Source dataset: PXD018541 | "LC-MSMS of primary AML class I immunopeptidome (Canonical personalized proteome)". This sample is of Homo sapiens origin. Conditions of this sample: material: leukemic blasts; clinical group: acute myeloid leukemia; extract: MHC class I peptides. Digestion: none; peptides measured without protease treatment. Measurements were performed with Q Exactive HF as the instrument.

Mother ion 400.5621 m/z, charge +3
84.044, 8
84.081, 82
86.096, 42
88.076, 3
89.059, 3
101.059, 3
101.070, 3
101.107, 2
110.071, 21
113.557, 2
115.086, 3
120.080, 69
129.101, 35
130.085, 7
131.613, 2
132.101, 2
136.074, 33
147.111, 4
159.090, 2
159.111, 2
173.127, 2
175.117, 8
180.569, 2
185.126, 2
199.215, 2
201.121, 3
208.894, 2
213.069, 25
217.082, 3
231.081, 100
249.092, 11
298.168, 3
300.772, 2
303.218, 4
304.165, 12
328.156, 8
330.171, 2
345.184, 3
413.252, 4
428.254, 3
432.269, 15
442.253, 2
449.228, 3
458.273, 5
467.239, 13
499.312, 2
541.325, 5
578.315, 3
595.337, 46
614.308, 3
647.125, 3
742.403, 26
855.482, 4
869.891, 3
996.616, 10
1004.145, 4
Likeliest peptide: KTDLFYERK
Posterior probability: 99%
Modifications: none; Elemental formula: C55H86N14O16; Monoisotopic mass: 1198.6346 Da; Share of listed intensity explained: 55%; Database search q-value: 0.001
Explained peaks:
84.044, 8 [imm(E-H2O)]
84.081, 82 [imm(K-NH3)]
86.096, 42 [imm(L/I)]
88.076, 3 [unknown]
89.059, 3 [unknown]
101.059, 3 [unknown]
101.070, 3 [unknown]
101.107, 2 [a1]
110.071, 21 [unknown]
113.557, 2 [unknown]
115.086, 3 [unknown]
120.080, 69 [imm(F)]
129.101, 35 [unknown]
130.085, 7 [y1-NH3]
131.613, 2 [unknown]
132.101, 2 [unknown]
136.074, 33 [imm(Y)]
147.111, 4 [y1]
159.090, 2 [unknown]
159.111, 2 [unknown]
173.127, 2 [unknown]
175.117, 8 [unknown]
180.569, 2 [unknown]
185.126, 2 [unknown]
199.215, 2 [unknown]
201.121, 3 [unknown]
208.894, 2 [unknown]
213.069, 25 [unknown]
217.082, 3 [internal TD]
231.081, 100 [unknown]
249.092, 11 [unknown]
298.168, 3 [y4++]
300.772, 2 [unknown]
303.218, 4 [y2]
304.165, 12 [unknown]
328.156, 8 [b3-NH3]
330.171, 2 [internal TDL]
345.184, 3 [b3]
413.252, 4 [unknown]
428.254, 3 [y6++]
432.269, 15 [y3]
442.253, 2 [unknown]
449.228, 3 [b7++]
458.273, 5 [b4]
467.239, 13 [unknown]
499.312, 2 [unknown]
541.325, 5 [unknown]
578.315, 3 [y4-NH3]
595.337, 46 [y4]
614.308, 3 [unknown]
647.125, 3 [unknown]
742.403, 26 [y5]
855.482, 4 [y6]
869.891, 3 [unknown]
996.616, 10 [unknown]
1004.145, 4 [unknown]